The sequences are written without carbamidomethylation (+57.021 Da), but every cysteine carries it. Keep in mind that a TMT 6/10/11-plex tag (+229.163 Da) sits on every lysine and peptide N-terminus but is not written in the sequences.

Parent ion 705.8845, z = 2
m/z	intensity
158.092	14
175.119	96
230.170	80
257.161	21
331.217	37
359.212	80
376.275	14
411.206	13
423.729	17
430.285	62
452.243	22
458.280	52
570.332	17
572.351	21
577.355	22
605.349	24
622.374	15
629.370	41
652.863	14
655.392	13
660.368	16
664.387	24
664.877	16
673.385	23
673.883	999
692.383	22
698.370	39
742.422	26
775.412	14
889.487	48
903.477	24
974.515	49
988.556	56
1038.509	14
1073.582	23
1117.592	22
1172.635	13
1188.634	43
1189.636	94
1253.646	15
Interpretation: EVFSM(+15.99)AGAVVR - very strong
Molecular formula: C59[13C]4H104N15[15N]O18S
Theoretical neutral mass: 1409.7540 Da
Precursor error: +0.3 ppm
Backbone bonds with an ion: 7 of 10
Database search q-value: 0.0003
Protein match: Heterogeneous nuclear ribonucleoprotein M (HNRNPM, A0A8V1AIA0)
Protein positions: 257-267
Taxon: Gallus gallus
Precursor neutral mass: 1409.754 Da
Stretches of unproven order: A6-A8
Assigned peaks:
673.883: parent-CH4SO^2+
175.119: y1
359.212: b1
230.170: tag ion
430.285: a2
988.556: y10-CH4SO
458.280: b2
974.515: b8-CH4SO
889.487: y9-CH4SO
331.217: a1
742.422: y8-CH4SO
664.387: a4
605.349: b3
903.477: b7-CH4SO
1073.582: b9-CH4SO
577.355: a3
692.383: b4
257.161: y2-NH3
572.351: y6
158.092: y1-NH3
775.412: b5-CH4SO
1038.509: b8

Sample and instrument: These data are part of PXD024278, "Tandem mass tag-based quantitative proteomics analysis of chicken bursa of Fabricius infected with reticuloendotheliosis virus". Species: Gallus gallus. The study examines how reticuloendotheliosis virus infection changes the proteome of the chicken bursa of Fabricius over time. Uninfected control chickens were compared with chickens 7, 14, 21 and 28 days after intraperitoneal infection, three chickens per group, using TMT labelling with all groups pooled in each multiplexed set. Conditions of this sample: strain: specific-pathogen-free chicken; material: bursa of Fabricius; fraction: 5. Enzyme: trypsin. Acquisition details: instrument Q Exactive Plus, fragmentation HCD.